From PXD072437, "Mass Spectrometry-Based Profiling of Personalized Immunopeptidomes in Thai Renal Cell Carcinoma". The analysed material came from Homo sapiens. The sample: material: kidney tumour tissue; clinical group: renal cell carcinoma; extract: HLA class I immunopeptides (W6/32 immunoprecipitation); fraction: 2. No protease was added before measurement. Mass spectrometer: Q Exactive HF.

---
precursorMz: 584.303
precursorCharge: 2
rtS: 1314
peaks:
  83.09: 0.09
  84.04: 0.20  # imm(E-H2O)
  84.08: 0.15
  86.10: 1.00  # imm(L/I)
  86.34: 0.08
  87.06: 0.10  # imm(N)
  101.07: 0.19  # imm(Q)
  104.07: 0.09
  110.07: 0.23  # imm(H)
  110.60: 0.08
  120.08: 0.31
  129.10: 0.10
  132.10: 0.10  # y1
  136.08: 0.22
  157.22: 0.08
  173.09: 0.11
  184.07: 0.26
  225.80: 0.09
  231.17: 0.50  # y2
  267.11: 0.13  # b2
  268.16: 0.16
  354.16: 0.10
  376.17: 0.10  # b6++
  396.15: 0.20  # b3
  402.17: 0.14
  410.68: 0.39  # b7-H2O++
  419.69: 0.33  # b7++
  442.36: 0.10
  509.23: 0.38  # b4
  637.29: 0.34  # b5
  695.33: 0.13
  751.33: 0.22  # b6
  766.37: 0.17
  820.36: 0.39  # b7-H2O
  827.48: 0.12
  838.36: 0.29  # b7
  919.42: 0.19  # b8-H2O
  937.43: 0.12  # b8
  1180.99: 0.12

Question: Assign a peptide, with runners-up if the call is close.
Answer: HEEIQNSVVL
Conf.: 0.99

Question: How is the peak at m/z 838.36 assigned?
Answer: The identity of the m/z 838.36 peak is b7: the first 7 residues (HEEIQNS), charge 1+.